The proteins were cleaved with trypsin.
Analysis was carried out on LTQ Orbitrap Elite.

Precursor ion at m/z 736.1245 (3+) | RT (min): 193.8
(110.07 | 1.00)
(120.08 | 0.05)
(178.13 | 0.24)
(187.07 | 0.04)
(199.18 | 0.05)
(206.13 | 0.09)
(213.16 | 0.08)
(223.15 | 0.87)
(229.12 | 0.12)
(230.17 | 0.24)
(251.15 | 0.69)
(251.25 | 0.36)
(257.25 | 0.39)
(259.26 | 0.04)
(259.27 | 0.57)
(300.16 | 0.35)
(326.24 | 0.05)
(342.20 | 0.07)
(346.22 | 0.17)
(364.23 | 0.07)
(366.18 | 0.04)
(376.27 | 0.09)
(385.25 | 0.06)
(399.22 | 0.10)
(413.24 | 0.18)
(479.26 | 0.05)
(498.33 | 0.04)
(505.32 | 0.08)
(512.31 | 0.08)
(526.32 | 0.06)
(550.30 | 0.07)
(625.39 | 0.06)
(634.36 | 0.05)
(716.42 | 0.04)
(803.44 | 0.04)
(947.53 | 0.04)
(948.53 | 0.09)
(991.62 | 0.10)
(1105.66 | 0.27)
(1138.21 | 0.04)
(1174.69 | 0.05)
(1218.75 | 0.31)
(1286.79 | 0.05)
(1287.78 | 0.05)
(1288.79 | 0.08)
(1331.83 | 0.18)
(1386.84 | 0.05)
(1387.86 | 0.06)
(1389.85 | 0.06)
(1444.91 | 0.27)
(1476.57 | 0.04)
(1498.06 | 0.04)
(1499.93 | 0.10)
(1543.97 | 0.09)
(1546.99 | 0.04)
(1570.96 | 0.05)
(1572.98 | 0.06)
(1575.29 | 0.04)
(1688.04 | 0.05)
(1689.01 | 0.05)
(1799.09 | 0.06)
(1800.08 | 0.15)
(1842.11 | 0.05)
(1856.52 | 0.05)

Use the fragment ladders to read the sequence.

Given a precursor m/z of 736.1245 and a charge of 3+, the neutral mass equals 2205.352 Da.

With water plus a proton (19.018) as the starting point, the y ladder from the C-terminus reads:
y1 376.27: +357.25 = K(+229.16)
y2 505.32: +129.05 = E
y3 634.36: +129.04 = E
y4 991.62: +357.26 = K(+229.16)
y5 1105.66: +114.04 = N
y6 1218.75: +113.09 = L/I
y7 1331.83: +113.08 = L/I
y8 1444.91: +113.08 = L/I
y9 1543.97: +99.06 = V
Final y -> MH+: 662.39 = a stretch of undetermined residues

The b-ion series, read from the N-terminus, with a start of 1.007 (one proton):
b2 251.15: +250.14 = possibly H + L/I (order not shown)
b3 364.23: +113.08 = L/I
b4 479.26: +115.03 = D
b5 550.30: +71.04 = A

b 550.30 plus y 1543.97 differs from the neutral mass plus two protons by 113.10 = L/I

Sequence with mass gaps: (250.14 Da)LDALVLLLNK[TMT6plex]EEK[TMT6plex]. L is written for L/I.

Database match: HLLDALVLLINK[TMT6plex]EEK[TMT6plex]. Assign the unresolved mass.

250.14: HL, 250.143 by calculation
Total: 2205.350 Da calculated, 2205.352 Da from the precursor.

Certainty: 0.99
Peaks accounted for: Imm-H 110.07; int(DA) 187.07; int(LV) 213.16; a2 223.15; int(LD) 229.12; whole tag 230.17; b2 251.15; int(LDA) 300.16; int(LVL) 326.24; int(LLD) 342.20; b3-H2O 346.22; b3 364.23; y1 376.27; int(DALV) 399.22; int(LLDA) 413.24; b4 479.26; y2 505.32; b5 550.30; y3 634.36; y4 991.62; y5 1105.66; y6 1218.75; y7 1331.83; y8 1444.91; y9 1543.97; b12 1572.98